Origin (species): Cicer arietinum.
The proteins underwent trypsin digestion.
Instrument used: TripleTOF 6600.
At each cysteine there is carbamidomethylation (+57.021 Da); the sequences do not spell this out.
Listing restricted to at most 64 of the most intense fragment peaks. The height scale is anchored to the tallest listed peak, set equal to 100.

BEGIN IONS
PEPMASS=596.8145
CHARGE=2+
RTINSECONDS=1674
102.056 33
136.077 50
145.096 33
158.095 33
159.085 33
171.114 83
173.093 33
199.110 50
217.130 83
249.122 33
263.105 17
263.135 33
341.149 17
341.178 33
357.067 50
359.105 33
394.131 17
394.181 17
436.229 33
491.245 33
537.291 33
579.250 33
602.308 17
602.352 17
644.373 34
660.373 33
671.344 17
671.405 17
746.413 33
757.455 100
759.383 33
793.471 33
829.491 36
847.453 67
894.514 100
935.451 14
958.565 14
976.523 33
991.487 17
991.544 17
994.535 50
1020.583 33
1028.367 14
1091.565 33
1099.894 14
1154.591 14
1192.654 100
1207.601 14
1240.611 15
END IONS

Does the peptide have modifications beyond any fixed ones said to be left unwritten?
No, none to report.

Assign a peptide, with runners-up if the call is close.
TPFTSGLNLDK
Chance of being right: 99%

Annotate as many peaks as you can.
171.114 is a_2 | 847.453 is y_8 | 199.110 is b_2 | 994.535 is y_9 | 537.291 is y_10-H2O^2 | 746.413 is y_7 | 976.523 is y_9-H2O | 1091.565 is y_10 | 602.352 is y_5

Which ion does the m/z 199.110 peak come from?
mz=199.110; ion=b_2; description=the first 2 residues (TP), charge 1+